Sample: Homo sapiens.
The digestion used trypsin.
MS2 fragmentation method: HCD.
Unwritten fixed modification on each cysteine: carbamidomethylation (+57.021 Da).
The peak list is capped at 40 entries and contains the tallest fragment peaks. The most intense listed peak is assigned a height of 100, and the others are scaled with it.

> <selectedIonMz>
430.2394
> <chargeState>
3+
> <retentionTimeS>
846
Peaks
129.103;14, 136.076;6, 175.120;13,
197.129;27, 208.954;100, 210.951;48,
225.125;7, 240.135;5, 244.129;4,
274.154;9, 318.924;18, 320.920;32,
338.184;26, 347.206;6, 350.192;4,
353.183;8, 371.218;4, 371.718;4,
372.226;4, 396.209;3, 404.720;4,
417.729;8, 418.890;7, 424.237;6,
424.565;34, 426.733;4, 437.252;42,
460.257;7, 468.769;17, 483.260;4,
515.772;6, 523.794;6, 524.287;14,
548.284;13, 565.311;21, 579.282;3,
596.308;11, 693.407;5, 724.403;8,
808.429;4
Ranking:
  [Gln->pyro-Glu]-QLQKDKQVYR, very high
Modifications: cyclisation to pyroglutamate on the N-terminus | Elemental formula: C57H93N17O17 | Theoretical neutral mass: 1287.6935 Da | Precursor mass error: +2.2 ppm | Share of listed intensity explained: 55% | Cleavages seen: 8 of 9 | Observed mass: 1287.696 Da | Residues the ladder does not order: Q1-L2
Explained peaks: immonium Y = 136.076, y1 = 175.120, a2 = 197.129, b2 = 225.125, internal KD = 244.129, y2 = 338.184, y5^2+ = 347.206, b3 = 353.183, internal KDK = 372.226, y6-NH3^2+ = 396.209, y6^2+ = 404.720, b7-H2O^2+ = 417.729, p-H2O^3+ = 424.237, p-NH3^3+ = 424.565, b7^2+ = 426.733, y3 = 437.252, y7-NH3^2+ = 460.257, y7^2+ = 468.769, y8-H2O^2+ = 523.794, y8-NH3^2+ = 524.287, y4-NH3 = 548.284, y4 = 565.311, b5-NH3 = 579.282, b5 = 596.308, y5 = 693.407, b6 = 724.403, y6 = 808.429